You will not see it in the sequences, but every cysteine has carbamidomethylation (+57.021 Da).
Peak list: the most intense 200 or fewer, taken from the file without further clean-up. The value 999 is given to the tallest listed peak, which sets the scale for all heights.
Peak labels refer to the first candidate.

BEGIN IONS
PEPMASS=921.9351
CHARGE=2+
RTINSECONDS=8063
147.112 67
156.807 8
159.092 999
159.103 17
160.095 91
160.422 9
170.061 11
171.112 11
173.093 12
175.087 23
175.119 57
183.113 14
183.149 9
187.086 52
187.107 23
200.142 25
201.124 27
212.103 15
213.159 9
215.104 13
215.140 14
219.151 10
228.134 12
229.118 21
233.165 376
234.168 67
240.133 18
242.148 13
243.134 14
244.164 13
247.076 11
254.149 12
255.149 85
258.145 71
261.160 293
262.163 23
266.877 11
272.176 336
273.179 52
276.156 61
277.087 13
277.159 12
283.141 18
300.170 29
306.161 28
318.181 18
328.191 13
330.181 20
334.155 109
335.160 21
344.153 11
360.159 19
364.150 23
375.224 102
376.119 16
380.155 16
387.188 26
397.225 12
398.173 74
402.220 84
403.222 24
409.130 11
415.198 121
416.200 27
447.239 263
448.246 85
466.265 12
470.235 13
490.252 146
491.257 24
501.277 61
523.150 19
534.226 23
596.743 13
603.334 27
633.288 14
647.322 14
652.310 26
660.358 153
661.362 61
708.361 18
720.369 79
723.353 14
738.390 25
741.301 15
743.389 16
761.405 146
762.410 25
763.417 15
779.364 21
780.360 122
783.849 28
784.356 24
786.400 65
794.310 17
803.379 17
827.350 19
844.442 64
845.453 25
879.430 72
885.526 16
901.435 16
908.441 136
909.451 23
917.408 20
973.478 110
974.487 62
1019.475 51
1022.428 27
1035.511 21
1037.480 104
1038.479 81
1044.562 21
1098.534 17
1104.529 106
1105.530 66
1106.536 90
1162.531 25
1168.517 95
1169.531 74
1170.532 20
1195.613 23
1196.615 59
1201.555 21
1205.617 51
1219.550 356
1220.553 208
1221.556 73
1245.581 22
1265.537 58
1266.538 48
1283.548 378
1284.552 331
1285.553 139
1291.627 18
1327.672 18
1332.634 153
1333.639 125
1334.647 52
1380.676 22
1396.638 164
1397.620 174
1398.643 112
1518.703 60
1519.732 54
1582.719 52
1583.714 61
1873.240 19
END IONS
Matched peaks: y1 +K 147.112 | y2 +E 276.156 | y3 +V 375.224 | y4 +D 490.252 | y5 +L 603.334 | y6 +G 660.358 | y7 +T 761.405 | y8 +M[Oxidation] 908.441 | y9 +E 1037.480 | y10 +M 1168.517 | y11 +D 1283.548 | y12 +I 1396.638 | y13 +W 1582.719 | b2 +LF 261.160 | b3 +W 447.239 | y2-H2O 258.145 | y7-H2O 743.389 | y8-CH4SO 844.442 | y9-H2O 1019.475 | y10-CH4SO 1104.529 | y11-CH4SO 1219.550 | y11-H2O 1265.537 | y12-CH4SO 1332.634 | a2 233.165 | internal GL 171.112 | internal DV-CO 187.107 | internal ID-CO 201.124 | internal DV 215.104 | internal ID 229.118 | internal DM 247.076 | internal WI-CO 272.176 | internal EM[Oxidation] 277.087 | internal WI 300.170 | internal FW-CO 306.161 | internal FW 334.155 | internal IDM 360.159 | internal DME 376.119 | internal TGLD 387.188 | internal WID 415.198 | internal DMEM[Oxidation] 523.150 | imm(W) 159.092 | imm(W) 13C 160.095 | a2 13C 234.168 | b2 13C 262.163 | internal WI-CO 13C 273.179 | y2 13C 277.159 | internal FW 13C 335.160 | internal WID 13C 416.200 | b3 13C 448.246 | y4 13C 491.257 | y6 13C 661.362 | y7 13C 762.410 | y7 13C2 763.417 | y8 13C 909.451 | y9 13C 1038.479 | y10-CH4SO 13C 1105.530 | y10-CH4SO 13C2 1106.536 | y11-CH4SO 13C 1220.553 | y11-CH4SO 13C2 1221.556 | y11-H2O 13C 1266.538 | y11 13C 1284.552 | y11 13C2 1285.553 | y12-CH4SO 13C 1333.639 | y12-CH4SO 13C2 1334.647 | y13 13C 1583.714
Top candidate: LFWIDMEM[Oxidation]TGLDVEK
Match confidence: 70%
Close rivals: LFWLDMEM[Oxidation]TGLDVEK, probability 25%

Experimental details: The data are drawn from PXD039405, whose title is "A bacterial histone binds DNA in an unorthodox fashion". The sample: organism: Bdellovibrio bacteriovorus; material: cells; extract: whole cell extract; method: Q Exactive, HCD, 120 min gradient. Proteins were subjected to digestion with trypsin. Fragmentation method: HCD.